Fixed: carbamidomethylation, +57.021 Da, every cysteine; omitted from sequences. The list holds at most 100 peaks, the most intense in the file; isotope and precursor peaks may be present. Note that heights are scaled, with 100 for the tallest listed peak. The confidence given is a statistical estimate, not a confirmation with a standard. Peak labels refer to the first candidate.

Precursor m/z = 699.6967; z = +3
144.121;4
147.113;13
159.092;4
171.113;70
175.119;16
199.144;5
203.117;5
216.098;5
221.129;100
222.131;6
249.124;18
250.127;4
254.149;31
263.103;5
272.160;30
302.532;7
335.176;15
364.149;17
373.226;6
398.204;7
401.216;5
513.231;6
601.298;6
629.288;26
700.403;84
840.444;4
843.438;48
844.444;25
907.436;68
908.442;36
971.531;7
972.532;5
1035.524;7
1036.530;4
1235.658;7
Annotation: {"147.113": "y1", "335.176": "y3", "907.436": "y9", "1035.524": "y10", "1235.658": "y12", "171.113": "b2", "272.160": "b3", "843.438": "y9-CH4SO", "971.531": "y10-CH4SO", "254.149": "b3-H2O", "401.216": "b4-H2O", "216.098": "internal-TGG", "221.129": "internal-TF-CO", "249.124": "internal-TF", "263.103": "internal-FD", "364.149": "internal-TFD", "222.131": "internal-TF-CO iso1", "250.127": "internal-TF iso1", "844.444": "y9-CH4SO iso1", "908.442": "y9 iso1", "972.532": "y10-CH4SO iso1", "1036.530": "y10 iso1"}
Peptide: GITFDTGGLSLKPAASM[+15.9949]VGMK (prob. 90%)
Mods: oxidation on M17
Formula: C91H153N23O29S2
Theoretical neutral mass: 2096.0646 Da
Precursor mass error: +1.7 ppm
Intensity explained: 74%
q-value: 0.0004

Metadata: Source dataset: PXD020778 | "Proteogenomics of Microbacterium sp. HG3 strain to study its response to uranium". This sample is of Microbacterium sp. origin. Conditions of this sample: strain: HG3. Proteins were subjected to digestion with trypsin. Measured on Q Exactive HF.